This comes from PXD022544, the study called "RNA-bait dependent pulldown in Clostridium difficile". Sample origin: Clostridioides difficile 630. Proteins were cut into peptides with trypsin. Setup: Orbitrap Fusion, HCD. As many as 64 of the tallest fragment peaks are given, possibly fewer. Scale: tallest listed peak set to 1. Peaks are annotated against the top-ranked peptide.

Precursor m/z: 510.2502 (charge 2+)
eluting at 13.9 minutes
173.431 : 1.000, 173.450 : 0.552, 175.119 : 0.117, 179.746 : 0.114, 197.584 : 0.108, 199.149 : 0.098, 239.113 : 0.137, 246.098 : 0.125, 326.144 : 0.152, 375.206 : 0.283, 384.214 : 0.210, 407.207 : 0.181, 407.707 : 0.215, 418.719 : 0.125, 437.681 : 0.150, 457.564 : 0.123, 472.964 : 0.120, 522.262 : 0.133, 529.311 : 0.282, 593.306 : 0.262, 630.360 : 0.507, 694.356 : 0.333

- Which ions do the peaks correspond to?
  175.119 = y1, 326.144 = b3, 407.207 = y7-H2O^2, 522.262 = y4, 529.311 = y5-CH4SO, 593.306 = y5, 630.360 = y6-CH4SO, 694.356 = y6

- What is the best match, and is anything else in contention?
  TSHTAIM(+15.99)SR - confident, 99%

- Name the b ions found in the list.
  b3.